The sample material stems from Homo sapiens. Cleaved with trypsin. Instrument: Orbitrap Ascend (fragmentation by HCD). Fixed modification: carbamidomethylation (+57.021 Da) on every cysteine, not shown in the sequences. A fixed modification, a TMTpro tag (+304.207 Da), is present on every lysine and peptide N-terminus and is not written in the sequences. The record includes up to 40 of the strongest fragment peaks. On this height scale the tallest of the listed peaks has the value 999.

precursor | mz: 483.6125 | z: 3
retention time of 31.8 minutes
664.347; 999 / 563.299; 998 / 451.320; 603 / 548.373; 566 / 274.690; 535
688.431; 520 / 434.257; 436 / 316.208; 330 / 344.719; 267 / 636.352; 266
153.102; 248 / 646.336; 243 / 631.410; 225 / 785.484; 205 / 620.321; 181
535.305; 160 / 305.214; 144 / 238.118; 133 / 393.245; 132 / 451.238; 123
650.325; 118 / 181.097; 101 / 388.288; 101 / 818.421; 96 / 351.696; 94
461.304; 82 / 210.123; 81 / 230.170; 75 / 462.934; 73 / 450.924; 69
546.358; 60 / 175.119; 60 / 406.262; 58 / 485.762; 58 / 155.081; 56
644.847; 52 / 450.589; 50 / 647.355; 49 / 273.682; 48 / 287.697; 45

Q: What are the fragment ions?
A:
  451.320 y(1)
  548.373 y(2)
  274.690 y(2)^2
  631.410 y(3)
  316.208 y(3)^2
  688.431 y(4)
  344.719 y(4)^2
  785.484 y(5)
  393.245 y(5)^2
  434.257 b(1)
  563.299 b(2)
  664.347 b(3)
  818.421 b(5)
  646.336 b(3)-18
  406.262 a(1)
  535.305 a(2)
  636.352 a(3)
  153.102 int. T(-h2o)P-28
  155.081 int. PG
  181.097 int. T(-h2o)P
  238.118 int. PGT(-h2o)
  305.214 cleaved tag

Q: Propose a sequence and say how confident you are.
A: EETPGT(-h2o)PK
Estimated confidence: 90%

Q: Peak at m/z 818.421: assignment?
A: The identity of the m/z 818.421 peak is b(5): the first 5 residues (EETPG), charge 1+.

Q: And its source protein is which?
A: Translocation protein SEC62 (SEC62, Q99442), residues 153 to 160.

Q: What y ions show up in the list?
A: y1, y2, y3, y4 and y5.